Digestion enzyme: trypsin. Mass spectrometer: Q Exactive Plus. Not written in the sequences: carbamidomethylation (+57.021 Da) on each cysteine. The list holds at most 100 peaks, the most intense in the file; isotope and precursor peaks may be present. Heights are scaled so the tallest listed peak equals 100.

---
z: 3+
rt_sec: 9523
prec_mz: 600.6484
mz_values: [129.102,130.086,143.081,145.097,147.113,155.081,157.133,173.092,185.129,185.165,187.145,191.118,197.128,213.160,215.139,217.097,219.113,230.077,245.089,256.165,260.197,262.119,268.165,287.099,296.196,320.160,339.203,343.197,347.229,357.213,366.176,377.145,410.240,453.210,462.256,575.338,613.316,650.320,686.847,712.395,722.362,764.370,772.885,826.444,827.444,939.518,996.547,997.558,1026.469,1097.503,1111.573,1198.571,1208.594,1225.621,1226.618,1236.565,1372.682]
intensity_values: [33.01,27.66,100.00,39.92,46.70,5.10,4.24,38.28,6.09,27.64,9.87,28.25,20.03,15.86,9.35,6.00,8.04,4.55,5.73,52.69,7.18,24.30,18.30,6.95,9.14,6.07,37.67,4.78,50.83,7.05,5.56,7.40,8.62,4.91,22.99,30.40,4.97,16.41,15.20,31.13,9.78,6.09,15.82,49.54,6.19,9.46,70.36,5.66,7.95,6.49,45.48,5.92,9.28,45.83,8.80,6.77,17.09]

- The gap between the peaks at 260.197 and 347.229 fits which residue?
  Spacing 87.032 -> serine (S), residue mass 87.032.

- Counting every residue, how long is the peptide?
  16 residues long.

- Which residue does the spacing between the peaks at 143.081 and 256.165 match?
  A difference of 113.084 is observed; it matches leucine or isoleucine (L/I), residue mass 113.084.

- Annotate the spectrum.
  - 147.113: y1
- 260.197: y2
- 347.229: y3
- 462.256: y4
- 575.338: y5
- 712.395: y6
- 826.444: y7
- 939.518: y8
- 996.547: y9
- 1111.573: y10
- 1225.621: y11
- 613.316: y11 2+
- 1372.682: y12
- 686.847: y12 2+
- 722.362: y13 2+
- 772.885: y14 2+
- 143.081: b1
- 256.165: b2
- 357.213: b3
- 129.102: y1-H2O
- 130.086: y1-NH3
- 1208.594: y11-NH3
- 764.370: y14-NH3 2+
- 339.203: b3-H2O
- 410.240: b4-H2O
- 145.097: internal TA-CO
- 155.081: internal TA-H2O
- 173.092: internal TA
- 187.145: internal IT-CO
- 191.118: internal AF-CO
- 197.128: internal IT-H2O
- 215.139: internal IT
- 219.113: internal AF
- 230.077: internal ND
- 262.119: internal FN
- 287.099: internal NDG
- 320.160: internal TAF
- 366.176: internal HLD
- 377.145: internal FND
- 453.210: internal HLDS
- 827.444: y7 isotope
- 997.558: y9 isotope
- 1226.618: y11 isotope

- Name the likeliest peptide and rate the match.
  [Carbamyl]-VITAFNDGLNHLDSLK (confidence 85%)

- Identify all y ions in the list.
  y1, y2, y3, y4, y5, y6, y7, y8, y9, y10, y11, y12, y13 and y14.

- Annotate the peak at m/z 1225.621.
  That's y11 at m/z 1225.621, in other words the last 11 residues (NDGLNHLDSLK), charge 1+.